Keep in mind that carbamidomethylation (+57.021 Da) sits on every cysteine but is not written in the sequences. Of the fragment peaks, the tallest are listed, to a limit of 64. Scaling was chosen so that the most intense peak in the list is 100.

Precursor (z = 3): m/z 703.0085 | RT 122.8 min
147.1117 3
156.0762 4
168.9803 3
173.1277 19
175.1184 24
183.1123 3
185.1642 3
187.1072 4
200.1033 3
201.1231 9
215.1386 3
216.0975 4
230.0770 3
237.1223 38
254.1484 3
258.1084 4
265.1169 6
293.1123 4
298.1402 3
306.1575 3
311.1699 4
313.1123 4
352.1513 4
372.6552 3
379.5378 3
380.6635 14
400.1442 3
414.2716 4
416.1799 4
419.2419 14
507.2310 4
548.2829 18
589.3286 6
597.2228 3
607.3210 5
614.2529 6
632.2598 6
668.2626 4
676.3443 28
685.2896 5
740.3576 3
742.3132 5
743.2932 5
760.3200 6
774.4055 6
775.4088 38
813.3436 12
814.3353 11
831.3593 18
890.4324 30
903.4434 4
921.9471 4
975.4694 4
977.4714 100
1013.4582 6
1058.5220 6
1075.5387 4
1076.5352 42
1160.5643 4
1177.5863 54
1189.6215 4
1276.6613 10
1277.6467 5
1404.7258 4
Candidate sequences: {"QSGGSSQAGAVTVSDVQELMR": 0.99}
Modifications: none
Elemental formula: C84H143N27O34S
Precursor error: +1.2 ppm
Explained intensity: 76%
Bond coverage: 15 of 20
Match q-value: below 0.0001
From protein: 26S proteasome non-ATPase regulatory subunit 9 (PSMD9, G7N617)
Residues: 8-28
Protein's organism: Macaca mulatta
Precursor neutral mass: 2106.004 Da
Ion assignments: 173.1277 = VT-CO internal; 175.1184 = y(1); 183.1123 = VT-H2O internal; 187.1072 = VS internal; 200.1033 = QA internal; 201.1231 = VT internal; 216.0975 = b(2); 258.1084 = QE internal; 306.1575 = y(2); 313.1123 = b(4)-NH3; 400.1442 = b(5)-NH3; 419.2419 = y(3); 548.2829 = y(4); 614.2529 = b(7)-H2O; 632.2598 = b(7); 676.3443 = y(5); 685.2896 = b(8)-H2O; 742.3132 = b(9)-H2O; 743.2932 = b(9)-NH3; 760.3200 = b(9); 775.4088 = y(6); 813.3436 = b(10)-H2O; 814.3353 = b(10)-NH3; 831.3593 = b(10); 890.4324 = y(7); 977.4714 = y(8); 1013.4582 = b(12)-H2O; 1058.5220 = y(9)-H2O; 1076.5352 = y(9); 1160.5643 = y(10)-NH3; 1177.5863 = y(10); 1276.6613 = y(11); 1404.7258 = y(13)

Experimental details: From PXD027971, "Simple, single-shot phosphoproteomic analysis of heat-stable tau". Species listed for the study: Macaca mulatta and Rattus norvegicus. Sample details: material: dorsolateral prefrontal cortex; time: 28.6 years of age; age group: aged; extract: heat-stable fraction, total lysate (unenriched). The enzyme used for digestion was trypsin. Note that the instrument was Q Exactive.